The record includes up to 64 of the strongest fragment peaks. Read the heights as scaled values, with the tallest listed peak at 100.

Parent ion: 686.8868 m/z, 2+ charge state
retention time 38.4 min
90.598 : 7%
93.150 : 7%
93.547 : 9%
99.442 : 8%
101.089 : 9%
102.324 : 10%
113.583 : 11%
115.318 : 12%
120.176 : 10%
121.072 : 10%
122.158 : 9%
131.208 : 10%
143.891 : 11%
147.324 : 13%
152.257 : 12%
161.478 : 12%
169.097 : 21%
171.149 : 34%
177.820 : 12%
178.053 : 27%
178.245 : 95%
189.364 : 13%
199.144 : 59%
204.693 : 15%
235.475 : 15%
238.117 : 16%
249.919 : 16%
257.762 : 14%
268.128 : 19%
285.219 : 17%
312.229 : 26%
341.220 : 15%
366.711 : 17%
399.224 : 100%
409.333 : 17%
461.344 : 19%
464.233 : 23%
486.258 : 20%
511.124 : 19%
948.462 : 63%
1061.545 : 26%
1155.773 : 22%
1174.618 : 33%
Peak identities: 464.233 (y4), 948.462 (y9), 1061.545 (y10 +I), 1174.618 (y11 +L), 199.144 (b2 +VV), 312.229 (b3 +L), 171.149 (a2)
Candidate: VVLIGENAITSEK 0.90
Modifications: none | Molecular formula: C60H105N15O21 | Calculated monoisotopic mass: 1371.7609 Da | Intensity explained: 28% | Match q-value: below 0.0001 | Measured neutral mass: 1371.759 Da | Order not shown by the fragments: G5-I9, T10-K13

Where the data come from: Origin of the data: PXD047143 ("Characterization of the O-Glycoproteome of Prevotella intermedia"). Sample origin: Prevotella intermedia ATCC 25611 = DSM 20706. Recorded for this sample: strain: ATCC 25611. Digested with trypsin. The spectra were recorded on Orbitrap Fusion Lumos.